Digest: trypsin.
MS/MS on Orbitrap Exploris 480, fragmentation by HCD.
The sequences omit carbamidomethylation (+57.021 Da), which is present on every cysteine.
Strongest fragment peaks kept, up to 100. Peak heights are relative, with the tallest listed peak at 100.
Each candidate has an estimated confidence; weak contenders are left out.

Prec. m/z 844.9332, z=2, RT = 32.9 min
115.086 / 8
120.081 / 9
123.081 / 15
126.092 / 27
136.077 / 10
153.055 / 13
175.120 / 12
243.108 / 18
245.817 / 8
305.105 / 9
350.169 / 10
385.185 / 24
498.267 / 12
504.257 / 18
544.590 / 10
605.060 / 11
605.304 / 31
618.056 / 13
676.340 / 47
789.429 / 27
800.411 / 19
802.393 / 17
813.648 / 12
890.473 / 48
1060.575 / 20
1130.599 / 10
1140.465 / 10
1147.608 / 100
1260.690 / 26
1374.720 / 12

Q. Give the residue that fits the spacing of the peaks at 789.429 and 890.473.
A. It works out to 101.044, which fits threonine (T) (residue mass 101.048).

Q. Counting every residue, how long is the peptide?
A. The peptide is 15 residues long.

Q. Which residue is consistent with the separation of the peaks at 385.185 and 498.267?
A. A difference of 113.082 is observed; it matches leucine or isoleucine (L/I), residue mass 113.084.

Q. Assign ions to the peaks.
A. 175.120 is y1 +R; 504.257 is y4 +SQN; 605.304 is y5 +T; 676.340 is y6 +A; 789.429 is y7 +I; 890.473 is y8 +T; 385.185 is b4; 498.267 is b5 +I; 800.411 is y14-H2O(2+); 115.086 is a2; 243.108 is int. QN

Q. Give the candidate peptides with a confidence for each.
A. {"AAQNISK[Malonyl]TIATSQNR": "99%"}

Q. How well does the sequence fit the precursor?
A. The expected m/z is 844.9317, making the error +1.7 ppm.

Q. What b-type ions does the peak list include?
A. b4 and b5.